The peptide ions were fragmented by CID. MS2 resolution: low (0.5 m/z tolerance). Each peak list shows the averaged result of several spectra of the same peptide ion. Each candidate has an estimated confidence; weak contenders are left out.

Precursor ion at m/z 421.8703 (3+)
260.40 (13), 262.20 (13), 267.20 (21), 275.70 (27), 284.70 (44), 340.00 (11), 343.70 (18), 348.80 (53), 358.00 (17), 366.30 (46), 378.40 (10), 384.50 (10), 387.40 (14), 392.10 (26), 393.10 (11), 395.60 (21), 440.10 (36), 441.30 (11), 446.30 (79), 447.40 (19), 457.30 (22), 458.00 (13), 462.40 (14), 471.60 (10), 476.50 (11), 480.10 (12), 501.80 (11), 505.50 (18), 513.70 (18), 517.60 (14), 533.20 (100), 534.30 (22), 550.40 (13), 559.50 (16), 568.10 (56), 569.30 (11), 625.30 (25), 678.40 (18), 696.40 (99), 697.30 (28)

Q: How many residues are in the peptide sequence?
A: Its length is 12 residues.

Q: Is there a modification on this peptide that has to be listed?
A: The answer is no.

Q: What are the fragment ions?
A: b6^2 284.70 | y6^2 348.80 | b7^2 366.30 | b5 440.10 | b5 M+1 441.30 | y4 446.30 | y4 M+1 447.40 | y5 533.20 | y5 M+1 534.30 | b11^2 559.50 | b6 568.10 | y6 696.40 | y6 M+1 697.30

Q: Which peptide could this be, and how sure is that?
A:
1) GHSSAQYSGEIK (99%)